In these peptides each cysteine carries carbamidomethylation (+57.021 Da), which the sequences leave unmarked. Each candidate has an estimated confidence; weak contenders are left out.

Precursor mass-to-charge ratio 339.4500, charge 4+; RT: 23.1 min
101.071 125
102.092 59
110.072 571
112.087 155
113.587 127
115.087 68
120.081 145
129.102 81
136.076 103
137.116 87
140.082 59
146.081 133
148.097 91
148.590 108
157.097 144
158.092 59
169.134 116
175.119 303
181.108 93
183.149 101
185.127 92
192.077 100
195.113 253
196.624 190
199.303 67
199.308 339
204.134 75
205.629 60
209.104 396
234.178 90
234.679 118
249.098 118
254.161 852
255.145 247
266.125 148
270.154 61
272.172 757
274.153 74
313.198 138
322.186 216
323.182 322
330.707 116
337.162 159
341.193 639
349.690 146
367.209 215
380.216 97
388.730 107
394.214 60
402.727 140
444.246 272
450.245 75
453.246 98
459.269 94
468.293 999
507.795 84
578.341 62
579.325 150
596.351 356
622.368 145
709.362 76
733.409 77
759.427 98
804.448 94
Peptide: RPSPLAHQPVPR (99%)
Theoretical neutral mass: 1353.7630 Da | Mass error: +5.8 ppm | From protein: Kinesin-like protein KIF13B (KIF13B, Q9NQT8) | Organism: Homo sapiens | Neutral mass: 1353.771 Da
Assigned peaks: 101.071 -> Q immonium; 110.072 -> H immonium; 112.087 -> R-NH3 immonium; 158.092 -> y1-NH3; 175.119 -> y1; 181.108 -> int AH-CO; 185.127 -> int LA; 209.104 -> int AH; 254.161 -> b2; 255.145 -> y2-NH3; 266.125 -> int HQ; 272.172 -> y2; 313.198 -> a3; 322.186 -> int LAH; 323.182 -> b3-H2O; 337.162 -> int AHQ; 341.193 -> b3; 367.209 -> y6++; 380.216 -> b7++; 394.214 -> y7-NH3++; 402.727 -> y7++; 444.246 -> b8++; 450.245 -> int LAHQ; 459.269 -> y8++; 468.293 -> y4; 507.795 -> y9++; 579.325 -> y5-NH3; 596.351 -> y5; 622.368 -> b6; 733.409 -> y6; 759.427 -> b7; 804.448 -> y7

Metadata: Sample species: Homo sapiens. Cleavage enzyme: trypsin. The experiment used HCD for fragmentation.